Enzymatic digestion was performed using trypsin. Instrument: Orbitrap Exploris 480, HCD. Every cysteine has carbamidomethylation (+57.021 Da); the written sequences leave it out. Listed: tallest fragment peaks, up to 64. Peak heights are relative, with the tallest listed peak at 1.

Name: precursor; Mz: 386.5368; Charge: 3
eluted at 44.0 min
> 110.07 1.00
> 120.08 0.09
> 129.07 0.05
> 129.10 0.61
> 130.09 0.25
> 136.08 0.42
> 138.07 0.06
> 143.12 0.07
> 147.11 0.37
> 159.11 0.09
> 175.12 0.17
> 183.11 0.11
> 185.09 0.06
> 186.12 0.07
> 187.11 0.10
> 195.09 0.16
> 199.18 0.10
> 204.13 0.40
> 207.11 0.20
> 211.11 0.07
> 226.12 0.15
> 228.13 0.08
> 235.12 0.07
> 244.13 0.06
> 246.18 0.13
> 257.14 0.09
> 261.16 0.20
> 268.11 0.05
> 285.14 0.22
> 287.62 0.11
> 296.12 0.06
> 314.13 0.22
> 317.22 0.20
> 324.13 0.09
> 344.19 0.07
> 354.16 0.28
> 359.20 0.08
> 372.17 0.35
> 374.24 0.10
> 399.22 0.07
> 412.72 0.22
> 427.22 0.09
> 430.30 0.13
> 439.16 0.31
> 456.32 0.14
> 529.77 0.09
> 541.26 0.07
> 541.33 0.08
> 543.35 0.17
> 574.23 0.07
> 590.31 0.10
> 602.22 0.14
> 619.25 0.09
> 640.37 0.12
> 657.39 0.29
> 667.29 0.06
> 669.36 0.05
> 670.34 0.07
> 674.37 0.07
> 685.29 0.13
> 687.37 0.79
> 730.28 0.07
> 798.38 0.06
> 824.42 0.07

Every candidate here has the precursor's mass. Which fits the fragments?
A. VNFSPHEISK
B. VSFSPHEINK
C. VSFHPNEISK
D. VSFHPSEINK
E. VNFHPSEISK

Candidate D.

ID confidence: secure, 99%
Identified fragments: 147.11 y1 | 261.16 y2 | 374.24 y3 | 590.31 y5 | 687.37 y6 | 344.19 y6++ | 824.42 y7 | 412.72 y7++ | 529.77 y9++ | 187.11 b2 | 129.10 y1-H2O | 130.09 y1-NH3 | 244.13 y2-NH3 | 669.36 y6-H2O | 670.34 y6-NH3 | 159.11 a2 | 296.12 int(PSE-H2O) | 314.13 int(PSE) | 354.16 int(SFH-H2O) | 372.17 int(SFH) | 427.22 int(PSEI) | 541.26 int(PSEIN) | 110.07 imm. H | 120.08 imm. F
Another precursor seems to contribute: GHEDYQIIGK (3+, m/z 387.20): 195.09 b2 | 204.13 y2 | 317.22 y3 | 324.13 b3 | 430.30 y4 | 439.16 b4 | 602.22 b5 | 730.28 b6